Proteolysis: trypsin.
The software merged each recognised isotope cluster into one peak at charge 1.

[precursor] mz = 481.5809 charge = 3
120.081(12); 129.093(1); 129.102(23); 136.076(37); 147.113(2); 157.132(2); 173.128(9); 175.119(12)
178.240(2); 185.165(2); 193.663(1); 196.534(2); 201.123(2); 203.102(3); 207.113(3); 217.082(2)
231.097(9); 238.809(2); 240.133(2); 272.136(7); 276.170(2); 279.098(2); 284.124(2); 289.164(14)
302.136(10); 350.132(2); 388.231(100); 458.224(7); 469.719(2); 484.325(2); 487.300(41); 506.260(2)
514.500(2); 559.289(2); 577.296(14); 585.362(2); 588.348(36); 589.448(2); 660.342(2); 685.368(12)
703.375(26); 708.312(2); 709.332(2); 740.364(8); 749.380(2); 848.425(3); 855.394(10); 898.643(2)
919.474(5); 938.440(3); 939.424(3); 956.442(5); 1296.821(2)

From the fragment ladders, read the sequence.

The precursor sits at m/z 481.5809 with charge 3+, so the neutral mass is 1441.721 Da.

With water plus a proton (19.018) as the starting point, the y ladder from the C-terminus reads:
y1 175.119: +156.101 = R
y2 289.164: +114.045 = N
y3 388.231: +99.067 = V
y4 487.300: +99.069 = V
y5 588.348: +101.048 = T
y6 703.375: +115.027 = D
Last y ion to whole peptide (MH+): 739.35 = a gap, left open

The b series is read from the N-terminus and starts from a proton (1.007):
b2 276.170: +275.163 = a gap, perhaps F + K
b4 506.260: +230.090 = a gap, perhaps E + T, or M + V
b5 577.296: +71.036 = A
b6 740.364: +163.068 = Y
b7 855.394: +115.030 = D
b8 956.442: +101.048 = T

These singly charged ions give only part of the sequence: [gap 275.163][gap 230.090]AYDTVVNR.

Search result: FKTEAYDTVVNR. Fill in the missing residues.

275.163 Da is FK, whose residues add up to 275.163.
230.090 Da is TE, whose residues add up to 230.090.
Whole peptide: calculated 1441.720 Da, measured 1441.721.

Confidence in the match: confident
Peak assignments:
120.081 F immonium
136.076 Y immonium
173.128 internal TV-CO
175.119 y1
201.123 internal TV
203.102 internal TE-CO
217.082 internal DT
231.097 internal TE
272.136 y2-NH3
276.170 b2
279.098 internal YD
284.124 internal TEA-H2O
289.164 y2
302.136 internal TEA
350.132 internal AYD
388.231 y3
469.719 b8-H2O++
487.300 y4
506.260 b4
559.289 b5-H2O
577.296 b5
588.348 y5
685.368 y6-H2O
703.375 y6
740.364 b6
848.425 y7-H2O
855.394 b7
919.474 y8-H2O
938.440 b8-H2O
939.424 b8-NH3
956.442 b8